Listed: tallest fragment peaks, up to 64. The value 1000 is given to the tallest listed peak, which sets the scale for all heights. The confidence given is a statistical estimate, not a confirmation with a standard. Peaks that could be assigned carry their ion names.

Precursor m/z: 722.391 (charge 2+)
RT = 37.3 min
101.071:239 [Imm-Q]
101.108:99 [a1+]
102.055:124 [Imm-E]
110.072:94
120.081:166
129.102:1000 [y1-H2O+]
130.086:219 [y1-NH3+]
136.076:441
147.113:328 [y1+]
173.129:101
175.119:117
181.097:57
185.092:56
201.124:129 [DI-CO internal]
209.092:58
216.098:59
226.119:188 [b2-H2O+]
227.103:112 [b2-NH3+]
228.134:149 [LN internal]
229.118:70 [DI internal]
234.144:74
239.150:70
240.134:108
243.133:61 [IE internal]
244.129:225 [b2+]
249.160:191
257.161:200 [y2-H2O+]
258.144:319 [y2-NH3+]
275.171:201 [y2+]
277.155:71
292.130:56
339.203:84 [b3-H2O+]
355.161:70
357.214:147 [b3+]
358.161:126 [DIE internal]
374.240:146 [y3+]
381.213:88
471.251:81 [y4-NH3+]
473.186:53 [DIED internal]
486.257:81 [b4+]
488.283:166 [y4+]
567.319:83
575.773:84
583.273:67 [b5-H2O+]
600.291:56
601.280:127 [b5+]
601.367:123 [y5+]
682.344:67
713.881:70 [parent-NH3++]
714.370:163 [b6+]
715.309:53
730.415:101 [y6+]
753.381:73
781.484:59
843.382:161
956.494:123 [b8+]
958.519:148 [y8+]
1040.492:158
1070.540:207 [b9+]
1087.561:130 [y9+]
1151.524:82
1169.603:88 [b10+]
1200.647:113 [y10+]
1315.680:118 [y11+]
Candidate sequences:
* KDIEDLELNVQK [0.99]
PTMs: none | Theoretical neutral mass: 1442.7617 Da | Bond coverage: 11 of 11 | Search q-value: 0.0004 | Measured neutral mass: 1442.767 Da | Order taken from the database: none

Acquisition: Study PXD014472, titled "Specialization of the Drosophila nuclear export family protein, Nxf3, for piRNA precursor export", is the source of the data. The sample was prepared from Drosophila melanogaster. Experimental condition: strain: w1118; material: ovary; genotype: wild type (control); time: 3-5 days old; treatment: Nxf3 immunoprecipitation; extract: anti-Nxf3 immunoprecipitate, on-bead trypsin digest. The protease here was trypsin. Tandem mass spectra were obtained on Q Exactive HF by means of HCD fragmentation.